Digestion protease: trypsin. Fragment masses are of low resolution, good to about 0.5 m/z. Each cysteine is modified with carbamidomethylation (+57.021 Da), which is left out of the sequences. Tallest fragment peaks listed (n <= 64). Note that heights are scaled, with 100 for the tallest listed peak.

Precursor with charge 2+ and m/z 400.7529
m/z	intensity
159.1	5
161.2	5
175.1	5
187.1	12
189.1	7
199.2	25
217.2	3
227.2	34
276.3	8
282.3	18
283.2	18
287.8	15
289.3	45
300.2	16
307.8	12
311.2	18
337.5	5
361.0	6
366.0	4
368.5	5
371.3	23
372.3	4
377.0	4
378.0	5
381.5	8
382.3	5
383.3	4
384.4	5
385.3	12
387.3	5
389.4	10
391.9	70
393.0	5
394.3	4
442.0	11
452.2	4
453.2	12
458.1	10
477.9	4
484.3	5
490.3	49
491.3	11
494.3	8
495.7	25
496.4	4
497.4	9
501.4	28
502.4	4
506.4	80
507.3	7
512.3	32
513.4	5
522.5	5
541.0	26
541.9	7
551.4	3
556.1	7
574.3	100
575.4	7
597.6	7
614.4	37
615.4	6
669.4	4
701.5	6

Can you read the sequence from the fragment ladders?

The precursor ion (m/z 400.7529, charge 2+) has a neutral mass of 799.491 Da.

y ions, from the C-terminus, starting at water plus a proton (19.018):
y1 175.1: +156.1 = R
y(n) 289.3: +114.2 = possibly N, or G + G
y(n) 501.4: +212.1 = a gap that fits D + P, or L/I + V (order open)
y(n) 614.4: +113.0 = L/I
y(n) 701.5: +87.1 = S
The gap from the last y ion to the whole peptide (MH+) is 99.0, which corresponds to V

From the N-terminus, the b series, with one proton (1.007) as its origin:
b(n) 187.1: +186.1 = a gap that fits W, or A + D, or E + G, or S + V (order open)
b(n) 300.2: +113.1 = L/I
b(n) 512.3: +212.1 = a gap that fits D + P, or L/I + V (order open)
How far from the last b ion to MH+ minus water? 270.2 = a gap that fits N + R (order open)

Combined: VSL[212.1][114.2]R. These steps give only the mass of each gap. Mass does not tell L from I, so L stands for either.

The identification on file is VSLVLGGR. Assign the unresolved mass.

VL weighs 212.152, for the gap of 212.1.
GG weighs 114.043, for the gap of 114.2.
Peptide mass: 799.492 Da (calculated).

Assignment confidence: firm, 99%
Peak identities: y1 = 175.1 | y3 = 289.3 | y5 = 501.4 | y6 = 614.4 | y6 2+ = 307.8 | y7 = 701.5 | b2 = 187.1 | b3 = 300.2 | b5 = 512.3 | b3-H2O = 282.3 | b3-NH3 = 283.2 | b5-H2O = 494.3 | b6-H2O = 551.4 | a2 = 159.1 | a4 = 371.3 | p-H2O 2+ = 391.9 | y5 iso1 = 502.4 | b5 iso1 = 513.4 | y6 iso1 = 615.4